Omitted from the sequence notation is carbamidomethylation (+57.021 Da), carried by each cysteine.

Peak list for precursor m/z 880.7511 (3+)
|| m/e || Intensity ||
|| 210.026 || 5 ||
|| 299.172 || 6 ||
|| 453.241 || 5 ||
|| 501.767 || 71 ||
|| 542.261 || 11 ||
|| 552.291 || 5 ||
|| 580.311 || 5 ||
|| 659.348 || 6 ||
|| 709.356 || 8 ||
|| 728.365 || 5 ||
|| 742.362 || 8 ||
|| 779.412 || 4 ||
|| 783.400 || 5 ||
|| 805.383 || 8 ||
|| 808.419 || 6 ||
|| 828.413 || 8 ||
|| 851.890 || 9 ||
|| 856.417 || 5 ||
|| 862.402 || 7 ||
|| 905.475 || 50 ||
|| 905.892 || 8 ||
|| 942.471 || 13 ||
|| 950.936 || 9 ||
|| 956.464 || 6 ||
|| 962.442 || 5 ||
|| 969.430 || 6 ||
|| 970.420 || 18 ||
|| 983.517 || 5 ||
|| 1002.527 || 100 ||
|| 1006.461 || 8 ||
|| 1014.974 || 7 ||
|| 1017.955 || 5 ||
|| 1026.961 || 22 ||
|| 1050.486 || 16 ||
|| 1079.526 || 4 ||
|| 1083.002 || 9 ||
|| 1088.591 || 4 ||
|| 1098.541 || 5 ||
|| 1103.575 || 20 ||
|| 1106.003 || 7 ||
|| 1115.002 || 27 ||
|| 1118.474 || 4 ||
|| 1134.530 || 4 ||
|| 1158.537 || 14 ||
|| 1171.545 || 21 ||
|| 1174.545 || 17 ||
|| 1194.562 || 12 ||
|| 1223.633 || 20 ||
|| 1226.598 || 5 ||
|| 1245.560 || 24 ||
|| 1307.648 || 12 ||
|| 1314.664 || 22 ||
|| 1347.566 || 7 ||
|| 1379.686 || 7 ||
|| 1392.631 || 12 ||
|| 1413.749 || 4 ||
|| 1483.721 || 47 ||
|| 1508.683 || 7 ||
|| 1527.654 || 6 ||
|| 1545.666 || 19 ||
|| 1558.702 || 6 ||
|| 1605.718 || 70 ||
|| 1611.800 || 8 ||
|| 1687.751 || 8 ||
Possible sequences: {"VAQLEAQCQEPCKDTVQIHDITG": "probable, 90%"}
Theoretical neutral mass: 2639.2320 Da
Explained intensity: 21%
Bonds covered: 10 of 22
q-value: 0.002
Organism: Homo sapiens
Neutral mass: 2639.231 Da
Peptide ends: one end was not made by the enzyme
Ions assigned:
| m/z | ion |
|---|---|
| 299.172 | b3 |
| 542.261 | y5 |
| 742.362 | y13^2+ |
| 783.400 | y7 |
| 862.402 | y15-NH3^2+ |
| 950.936 | y16^2+ |
| 983.517 | y9 |
| 1006.461 | y17-NH3^2+ |
| 1014.974 | y17^2+ |
| 1050.486 | y18^2+ |
| 1098.541 | y10 |
| 1106.003 | y19-H2O^2+ |
| 1115.002 | y19^2+ |
| 1171.545 | y20^2+ |
| 1483.721 | y13 |

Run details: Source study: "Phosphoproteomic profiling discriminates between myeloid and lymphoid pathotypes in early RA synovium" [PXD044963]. The material is from Homo sapiens. The sample: material: synovial tissue biopsy; clinical group: rheumatoid arthritis, lymphoid pathotype; treatment: none (treatment-naive); extract: total proteome. Digestion protease: trypsin. Source instrument: Q Exactive.